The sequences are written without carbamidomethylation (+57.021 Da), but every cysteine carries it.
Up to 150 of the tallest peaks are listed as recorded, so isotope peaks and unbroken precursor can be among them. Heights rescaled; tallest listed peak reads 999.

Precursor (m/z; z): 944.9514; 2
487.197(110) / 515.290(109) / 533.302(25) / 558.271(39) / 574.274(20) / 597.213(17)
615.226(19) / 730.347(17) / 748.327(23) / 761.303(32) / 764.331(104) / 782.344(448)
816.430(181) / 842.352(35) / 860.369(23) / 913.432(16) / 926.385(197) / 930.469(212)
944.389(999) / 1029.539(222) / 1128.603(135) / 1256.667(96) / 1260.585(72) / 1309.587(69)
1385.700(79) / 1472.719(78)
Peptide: EAESSEQVVNPWEVSAK
Est. probability: 0.99
Chemical formula: C81H125N21O31; Theoretical neutral mass: 1887.8850 Da; Cleavages seen: 8 of 16; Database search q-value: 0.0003; Neutral mass: 1887.888 Da
Peak annotations:
- 533.30: y5
- 816.43: y7 +PW
- 930.47: y8 +N
- 1029.54: y9 +V
- 1128.60: y10 +V
- 1256.67: y11 +Q
- 1385.70: y12 +E
- 1472.72: y13 +S
- 761.30: b7
- 860.37: b8 +V
- 515.29: y5-H2O
- 913.43: y8-NH3
- 615.23: b6-H2O
- 842.35: b8-H2O

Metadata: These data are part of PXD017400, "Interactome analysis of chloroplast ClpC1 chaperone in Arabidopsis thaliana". Taxonomy: Arabidopsis thaliana. Recorded for this sample: material: rosette leaf, StrepTactin affinity eluate. Protease: trypsin. Instrument: Q Exactive.